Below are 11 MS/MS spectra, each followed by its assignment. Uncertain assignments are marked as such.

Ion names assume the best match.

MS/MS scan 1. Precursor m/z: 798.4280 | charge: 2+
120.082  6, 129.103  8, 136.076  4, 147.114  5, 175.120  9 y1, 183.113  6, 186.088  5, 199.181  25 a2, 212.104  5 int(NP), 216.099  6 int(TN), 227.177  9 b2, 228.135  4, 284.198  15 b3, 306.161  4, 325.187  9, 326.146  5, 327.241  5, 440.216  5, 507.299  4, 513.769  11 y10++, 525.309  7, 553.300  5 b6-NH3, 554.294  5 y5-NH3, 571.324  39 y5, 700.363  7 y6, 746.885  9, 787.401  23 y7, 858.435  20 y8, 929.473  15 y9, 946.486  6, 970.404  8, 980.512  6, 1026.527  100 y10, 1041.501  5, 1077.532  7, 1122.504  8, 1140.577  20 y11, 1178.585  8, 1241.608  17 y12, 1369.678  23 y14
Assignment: IIGATNPAASEPGT[+27.9949]IR
How sure: probable
Alternative assignments: none in contention
Monoisotopic mass: 1594.8315 Da | Taxon: Arabidopsis thaliana | Order not fixed by the main ion series: P12-I15

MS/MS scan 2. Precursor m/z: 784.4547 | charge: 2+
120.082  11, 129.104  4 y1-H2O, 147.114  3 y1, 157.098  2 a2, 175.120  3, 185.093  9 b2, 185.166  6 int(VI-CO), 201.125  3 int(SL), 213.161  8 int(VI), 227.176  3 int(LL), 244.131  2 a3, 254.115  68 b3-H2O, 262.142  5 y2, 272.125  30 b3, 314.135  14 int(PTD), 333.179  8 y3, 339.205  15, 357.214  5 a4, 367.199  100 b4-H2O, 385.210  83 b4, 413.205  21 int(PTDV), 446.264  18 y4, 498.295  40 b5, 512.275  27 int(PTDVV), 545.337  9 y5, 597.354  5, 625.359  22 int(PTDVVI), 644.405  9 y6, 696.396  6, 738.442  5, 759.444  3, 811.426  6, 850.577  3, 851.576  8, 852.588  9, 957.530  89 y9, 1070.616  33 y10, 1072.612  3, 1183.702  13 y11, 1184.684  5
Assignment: [+27.9949]-GVSLLLPTDVVIADK
How sure: probable
Alternative assignments: none in contention
Monoisotopic mass: 1566.8869 Da | Order not fixed by the main ion series: G1-V2, P7-D9

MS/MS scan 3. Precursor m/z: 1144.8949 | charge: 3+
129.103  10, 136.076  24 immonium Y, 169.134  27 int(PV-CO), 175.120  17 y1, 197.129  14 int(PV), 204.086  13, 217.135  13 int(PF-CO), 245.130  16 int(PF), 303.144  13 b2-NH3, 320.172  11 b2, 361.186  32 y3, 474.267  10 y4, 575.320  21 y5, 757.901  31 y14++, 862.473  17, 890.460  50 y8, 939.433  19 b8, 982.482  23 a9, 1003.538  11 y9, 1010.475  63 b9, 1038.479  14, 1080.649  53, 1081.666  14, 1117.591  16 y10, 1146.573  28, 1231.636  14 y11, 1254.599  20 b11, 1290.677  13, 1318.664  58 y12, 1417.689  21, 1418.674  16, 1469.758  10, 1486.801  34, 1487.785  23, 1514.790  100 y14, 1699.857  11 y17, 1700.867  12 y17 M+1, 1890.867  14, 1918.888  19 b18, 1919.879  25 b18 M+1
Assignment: YRPSSAYNAPFYTTNGGAPVSNNIS[+27.9949]SLTIGER
How sure: outside chance
Alternative assignments: YRPSSAYNAPFYTTNGGAPVSNNISS[+27.9949]LTIGER (outside chance)
These differ only in where the modification sits.

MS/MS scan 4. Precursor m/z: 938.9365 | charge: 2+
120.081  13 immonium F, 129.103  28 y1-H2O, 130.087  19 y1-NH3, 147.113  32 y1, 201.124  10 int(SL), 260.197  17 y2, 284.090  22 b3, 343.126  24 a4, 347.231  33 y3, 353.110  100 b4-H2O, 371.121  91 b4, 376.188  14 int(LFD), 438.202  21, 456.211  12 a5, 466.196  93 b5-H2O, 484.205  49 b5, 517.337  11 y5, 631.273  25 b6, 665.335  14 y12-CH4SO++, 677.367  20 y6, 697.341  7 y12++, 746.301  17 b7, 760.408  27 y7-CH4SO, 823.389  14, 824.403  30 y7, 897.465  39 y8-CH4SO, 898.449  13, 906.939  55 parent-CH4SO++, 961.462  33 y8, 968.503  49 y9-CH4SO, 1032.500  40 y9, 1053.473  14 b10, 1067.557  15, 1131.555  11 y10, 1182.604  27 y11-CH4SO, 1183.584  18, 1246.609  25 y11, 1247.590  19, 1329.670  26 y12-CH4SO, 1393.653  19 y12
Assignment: EN[-17.0265]GSLFDVAHM[+15.9949]C[+57.0215]GLSLK
How sure: favoured
Alternative assignments: none in contention

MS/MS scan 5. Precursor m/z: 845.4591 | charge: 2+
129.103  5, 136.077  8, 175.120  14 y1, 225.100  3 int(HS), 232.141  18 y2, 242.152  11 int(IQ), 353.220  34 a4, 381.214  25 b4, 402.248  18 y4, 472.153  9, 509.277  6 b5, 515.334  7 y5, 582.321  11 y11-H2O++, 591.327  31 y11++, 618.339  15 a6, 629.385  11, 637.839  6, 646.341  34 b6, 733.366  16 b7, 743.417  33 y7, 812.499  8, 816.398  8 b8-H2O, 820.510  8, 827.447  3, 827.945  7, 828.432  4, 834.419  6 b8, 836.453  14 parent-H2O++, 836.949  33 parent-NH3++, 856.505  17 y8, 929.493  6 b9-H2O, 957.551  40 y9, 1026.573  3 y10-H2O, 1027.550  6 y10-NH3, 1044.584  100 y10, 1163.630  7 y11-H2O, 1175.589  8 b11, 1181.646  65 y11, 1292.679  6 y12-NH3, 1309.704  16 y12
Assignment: [-18.0106]-EGVIQHSTINNLGIGR
How sure: favoured
Alternative assignments: none in contention

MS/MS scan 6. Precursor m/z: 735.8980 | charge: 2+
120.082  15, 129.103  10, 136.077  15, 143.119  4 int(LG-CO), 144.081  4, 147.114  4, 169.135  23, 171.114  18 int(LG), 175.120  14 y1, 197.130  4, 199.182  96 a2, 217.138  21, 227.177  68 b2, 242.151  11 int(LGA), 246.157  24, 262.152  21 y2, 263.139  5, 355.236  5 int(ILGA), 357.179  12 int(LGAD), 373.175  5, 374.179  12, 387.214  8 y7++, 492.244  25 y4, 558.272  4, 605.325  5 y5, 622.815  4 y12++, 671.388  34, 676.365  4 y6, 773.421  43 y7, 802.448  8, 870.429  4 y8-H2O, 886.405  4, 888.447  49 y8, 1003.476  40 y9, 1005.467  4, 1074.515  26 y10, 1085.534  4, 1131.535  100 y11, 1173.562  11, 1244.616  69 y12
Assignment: LILGADS[+27.9949]PAITESR
How sure: probable
Alternative assignments: none in contention
Monoisotopic mass: 1469.7726 Da | Order not fixed by the main ion series: T11-E12

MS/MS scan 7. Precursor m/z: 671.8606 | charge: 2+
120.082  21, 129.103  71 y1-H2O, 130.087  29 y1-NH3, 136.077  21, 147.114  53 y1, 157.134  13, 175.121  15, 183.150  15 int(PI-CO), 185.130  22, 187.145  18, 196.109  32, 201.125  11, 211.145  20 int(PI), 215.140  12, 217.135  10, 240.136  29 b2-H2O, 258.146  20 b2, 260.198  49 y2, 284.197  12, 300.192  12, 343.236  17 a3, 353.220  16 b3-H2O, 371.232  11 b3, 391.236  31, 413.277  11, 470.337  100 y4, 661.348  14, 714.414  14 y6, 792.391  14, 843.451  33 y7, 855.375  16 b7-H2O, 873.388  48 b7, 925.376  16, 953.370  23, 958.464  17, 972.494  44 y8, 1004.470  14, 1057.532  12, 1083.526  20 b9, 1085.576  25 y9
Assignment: KT[+27.9949]LEEEDPIIK
How sure: uncertain
Alternative assignments: [+27.9949]-KTLEEEDPIIK (outside chance)
These differ only in where the modification sits.

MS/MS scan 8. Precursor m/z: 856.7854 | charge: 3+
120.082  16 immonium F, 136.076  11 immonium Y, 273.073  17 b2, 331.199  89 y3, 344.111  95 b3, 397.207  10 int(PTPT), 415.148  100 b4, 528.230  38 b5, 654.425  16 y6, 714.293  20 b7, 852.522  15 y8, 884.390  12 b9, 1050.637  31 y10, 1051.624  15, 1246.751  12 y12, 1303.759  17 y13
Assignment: [+27.9949]-EDAAIDALGAYFGPVPTPTPLIPSK
How sure: probable
Alternative assignments: none in contention
Monoisotopic mass: 2567.3159 Da | Order not fixed by the main ion series: E1-D2, D6-A7, L8-G9, A10-F12, P14-V15, P16-T17, P18-T19, P20-I22, P23-K25

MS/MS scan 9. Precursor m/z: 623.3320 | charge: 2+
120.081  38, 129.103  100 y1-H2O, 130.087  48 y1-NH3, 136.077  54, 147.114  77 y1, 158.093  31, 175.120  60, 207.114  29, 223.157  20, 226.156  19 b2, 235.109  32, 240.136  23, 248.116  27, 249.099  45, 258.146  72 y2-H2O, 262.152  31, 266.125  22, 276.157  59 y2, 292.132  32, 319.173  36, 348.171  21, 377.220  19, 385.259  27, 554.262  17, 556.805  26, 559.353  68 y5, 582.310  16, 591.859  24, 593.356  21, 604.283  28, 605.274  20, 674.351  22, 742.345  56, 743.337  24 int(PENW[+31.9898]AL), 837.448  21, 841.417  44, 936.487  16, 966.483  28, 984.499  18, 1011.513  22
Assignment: KPENW[+31.9898]ALVEK
How sure: outside chance
Alternative assignments: none in contention

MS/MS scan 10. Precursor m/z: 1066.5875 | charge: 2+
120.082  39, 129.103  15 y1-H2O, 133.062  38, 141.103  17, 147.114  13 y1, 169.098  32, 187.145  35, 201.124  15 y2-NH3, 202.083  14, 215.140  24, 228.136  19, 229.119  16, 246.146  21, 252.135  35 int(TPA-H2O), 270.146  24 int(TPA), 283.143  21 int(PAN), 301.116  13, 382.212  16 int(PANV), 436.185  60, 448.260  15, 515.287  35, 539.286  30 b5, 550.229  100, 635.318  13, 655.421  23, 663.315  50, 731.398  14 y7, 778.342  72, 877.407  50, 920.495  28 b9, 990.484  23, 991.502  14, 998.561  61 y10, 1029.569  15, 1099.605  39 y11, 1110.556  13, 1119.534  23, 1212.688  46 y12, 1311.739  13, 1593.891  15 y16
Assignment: E[-18.0106]LINSPANVLTPAVLAEEAAK
How sure: outside chance
Alternative assignments: ELINS[-18.0106]PANVLTPAVLAEEAAK (outside chance)
These differ only in where the modification sits.

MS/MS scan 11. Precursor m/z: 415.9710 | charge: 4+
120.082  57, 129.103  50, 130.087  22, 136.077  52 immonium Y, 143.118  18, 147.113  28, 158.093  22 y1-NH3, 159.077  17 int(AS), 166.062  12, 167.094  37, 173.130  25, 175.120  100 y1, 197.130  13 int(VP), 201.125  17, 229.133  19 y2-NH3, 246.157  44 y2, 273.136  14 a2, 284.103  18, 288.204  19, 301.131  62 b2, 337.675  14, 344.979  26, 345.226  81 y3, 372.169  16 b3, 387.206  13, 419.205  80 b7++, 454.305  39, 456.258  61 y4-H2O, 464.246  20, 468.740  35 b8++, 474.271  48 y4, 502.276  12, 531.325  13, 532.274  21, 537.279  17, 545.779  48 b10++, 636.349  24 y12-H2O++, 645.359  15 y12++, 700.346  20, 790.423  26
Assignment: YHASAIH[+57.0215]VPGPEVAR
How sure: uncertain
Alternative assignments: none in contention

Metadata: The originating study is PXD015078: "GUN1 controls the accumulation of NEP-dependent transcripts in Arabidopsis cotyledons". Taxon: Arabidopsis thaliana. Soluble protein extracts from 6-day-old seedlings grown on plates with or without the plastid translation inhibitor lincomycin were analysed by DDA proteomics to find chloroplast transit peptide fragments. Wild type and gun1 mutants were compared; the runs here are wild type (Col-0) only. The protease here was trypsin. The mass spectrometer used for acquisition was Q Exactive.